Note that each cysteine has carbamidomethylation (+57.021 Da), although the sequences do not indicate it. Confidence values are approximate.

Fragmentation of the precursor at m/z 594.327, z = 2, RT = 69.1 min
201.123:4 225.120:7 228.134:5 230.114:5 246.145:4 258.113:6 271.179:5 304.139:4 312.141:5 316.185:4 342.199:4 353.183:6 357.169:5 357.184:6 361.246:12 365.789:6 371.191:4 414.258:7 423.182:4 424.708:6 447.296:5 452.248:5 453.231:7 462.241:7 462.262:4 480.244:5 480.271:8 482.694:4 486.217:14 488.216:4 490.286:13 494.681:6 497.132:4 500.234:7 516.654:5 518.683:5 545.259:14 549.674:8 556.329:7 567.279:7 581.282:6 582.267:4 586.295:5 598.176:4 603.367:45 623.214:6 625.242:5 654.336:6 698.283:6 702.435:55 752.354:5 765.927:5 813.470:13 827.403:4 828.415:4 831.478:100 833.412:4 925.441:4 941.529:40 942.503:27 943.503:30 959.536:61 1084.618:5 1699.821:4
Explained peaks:
y3 +LTK 361.246
y4 +E 490.286
y5 +I 603.367
y6 +V 702.435
y7 +E 831.478
y8 +Q 959.536
y8++ 480.271
b4 486.217
b7 +VIE 827.403
y7-H2O 813.470
y8-H2O 941.529
y8-NH3 942.503
b5-H2O 567.279
a2 201.123
internal EVI 342.199
internal LQE-H2O 353.183
internal LQE 371.191
y8-NH3 iso1 943.503
Rank 1: DLQEVIELTK (confidence 0.99)
Molecular formula: C52H90N12O19
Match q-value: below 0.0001
Protein: Survival of motor neuron-related-splicing factor 30 (SMNDC1, Q3T045)
Protein positions: 38-47
Species: Bos taurus
Precursor neutral mass: 1186.639 Da

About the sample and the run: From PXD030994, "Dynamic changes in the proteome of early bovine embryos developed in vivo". The sample material stems from Bos taurus. Digestion enzyme: trypsin. Instrument = timsTOF Pro.